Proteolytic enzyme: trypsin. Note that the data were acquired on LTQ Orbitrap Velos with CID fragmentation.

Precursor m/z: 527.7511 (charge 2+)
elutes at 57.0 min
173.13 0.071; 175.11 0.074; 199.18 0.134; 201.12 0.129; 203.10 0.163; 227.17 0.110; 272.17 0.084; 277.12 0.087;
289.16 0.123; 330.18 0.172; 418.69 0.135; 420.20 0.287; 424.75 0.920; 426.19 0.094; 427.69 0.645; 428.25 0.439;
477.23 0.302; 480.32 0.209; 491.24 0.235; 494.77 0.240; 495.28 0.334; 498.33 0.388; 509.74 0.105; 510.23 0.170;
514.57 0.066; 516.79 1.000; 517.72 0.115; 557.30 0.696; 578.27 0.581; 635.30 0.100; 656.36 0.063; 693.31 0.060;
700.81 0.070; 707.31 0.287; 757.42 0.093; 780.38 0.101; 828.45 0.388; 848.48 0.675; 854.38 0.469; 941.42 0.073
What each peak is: 173.13 is a2, 201.12 is b2, 289.16 is y2, 330.18 is b3-H2O, 418.69 is y7-H2O^2, 420.20 is y3, 427.69 is y7^2, 477.23 is b4, 491.24 is y4, 578.27 is y5, 635.30 is b6, 707.31 is y6, 854.38 is y7, 941.42 is y8
Best hit: LSFESAMNR
Posterior probability: 99%
Not ruled out: -
Mods: none; Molecular formula: C44H71N13O15S; Error: -3.5 ppm; Intensity explained: 34%; Bonds covered: 7 of 8; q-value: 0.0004; Precursor neutral mass: 1053.488 Da; Order not fixed by the main ion series: N8-R9